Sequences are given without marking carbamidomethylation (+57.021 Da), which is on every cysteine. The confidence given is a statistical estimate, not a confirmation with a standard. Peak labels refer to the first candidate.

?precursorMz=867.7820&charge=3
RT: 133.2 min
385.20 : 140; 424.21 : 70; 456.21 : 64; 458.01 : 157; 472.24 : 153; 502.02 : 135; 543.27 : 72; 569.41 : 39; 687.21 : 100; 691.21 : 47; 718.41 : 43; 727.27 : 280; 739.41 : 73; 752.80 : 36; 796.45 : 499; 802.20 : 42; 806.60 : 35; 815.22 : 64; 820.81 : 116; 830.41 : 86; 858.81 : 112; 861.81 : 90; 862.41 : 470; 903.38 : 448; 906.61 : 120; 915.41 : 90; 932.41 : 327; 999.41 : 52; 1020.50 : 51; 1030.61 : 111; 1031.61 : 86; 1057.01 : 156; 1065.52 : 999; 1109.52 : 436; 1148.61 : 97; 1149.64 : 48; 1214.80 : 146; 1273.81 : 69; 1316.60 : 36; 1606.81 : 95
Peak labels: [(385.20, "y3 +PLR"), (472.24, "y4 +S"), (543.27, "y5 +A"), (739.41, "y7 +PV"), (796.45, "y8 +G"), (727.27, "y14(2+)"), (820.81, "y16(2+) +AD"), (815.22, "b7"), (802.20, "b14(2+)"), (903.38, "b16(2+) +MA"), (932.41, "b17(2+) +G"), (1065.52, "b20(2+) +PVA"), (718.41, "y14-18(2+)"), (858.81, "b15-18(2+)"), (1148.61, "b22-18(2+) or b10"), (861.81, "precursor-18(3+)")]
Interpretation: KPVTEEMFADPEQTMAGPVASPLR (90%)
Formula: C113H181N29O37S2
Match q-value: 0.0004
Protein: propanoyl-CoA C-acyltransferase (dsmv_3735, S7VE61)
Position in protein: 184-207
Taxon: Desulfococcus multivorans
Observed mass: 2600.324 Da
Order not fixed by the main ion series: K1-M7, A9-D10, P11-T14, M15-A16, P18-V19, P22-R24

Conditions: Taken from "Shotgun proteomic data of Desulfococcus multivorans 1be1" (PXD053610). The sample originates from Desulfococcus multivorans DSM 2059. Conditions of this sample: strain: 1be1 (DSM 2059); material: cells; extract: whole-cell lysate, tryptic digest (soluble proteins, shotgun). Protease: trypsin. Analysis was carried out on Bruker Daltonics amaZon series. The fragment scans are low resolution (about ±0.5 m/z).